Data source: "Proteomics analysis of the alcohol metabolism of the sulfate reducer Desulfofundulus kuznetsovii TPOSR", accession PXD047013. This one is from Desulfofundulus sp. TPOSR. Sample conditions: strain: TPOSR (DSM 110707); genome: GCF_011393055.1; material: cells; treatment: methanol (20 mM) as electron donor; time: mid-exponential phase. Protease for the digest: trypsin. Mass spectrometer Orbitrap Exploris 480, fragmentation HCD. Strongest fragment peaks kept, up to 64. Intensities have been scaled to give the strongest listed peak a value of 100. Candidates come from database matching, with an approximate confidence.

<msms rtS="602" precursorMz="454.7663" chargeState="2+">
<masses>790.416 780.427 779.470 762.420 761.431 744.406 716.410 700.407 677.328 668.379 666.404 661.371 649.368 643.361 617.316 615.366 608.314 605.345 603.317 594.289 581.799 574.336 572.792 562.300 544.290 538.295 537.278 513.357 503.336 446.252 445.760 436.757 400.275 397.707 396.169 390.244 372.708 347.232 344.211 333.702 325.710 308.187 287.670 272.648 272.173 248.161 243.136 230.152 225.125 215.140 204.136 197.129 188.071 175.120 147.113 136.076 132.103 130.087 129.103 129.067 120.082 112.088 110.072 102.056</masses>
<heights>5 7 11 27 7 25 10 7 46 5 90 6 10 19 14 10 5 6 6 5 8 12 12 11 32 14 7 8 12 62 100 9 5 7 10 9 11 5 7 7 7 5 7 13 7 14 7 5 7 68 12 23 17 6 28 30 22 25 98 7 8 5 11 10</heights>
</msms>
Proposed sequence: EIYRVTK
Estimated confidence: almost certain
PTMs: none
Monoisotopic mass: 907.5127 Da
Mass error: +5.9 ppm
Measured neutral mass: 907.518 Da
Stretches of unproven order: none
Identified fragments: 445.760 parent-H2O++, 129.103 y1-H2O, 666.404 y5, 215.140 a2, 446.252 parent-NH3++, 544.290 b4-H2O, 136.076 immonium Y, 147.113 y1, 762.420 b6, 744.406 b6-H2O, 130.087 y1-NH3, 643.361 b5-H2O, 248.161 y2, 272.648 b4-H2O++, 503.336 y4, 372.708 b6-H2O++, 562.300 b4, 102.056 a1, 649.368 y5-NH3, 390.244 y6++, 243.136 b2, 333.702 y5++, 225.125 b2-H2O, 661.371 b5, 230.152 y2-H2O, 347.232 y3, 112.088 immonium R-NH3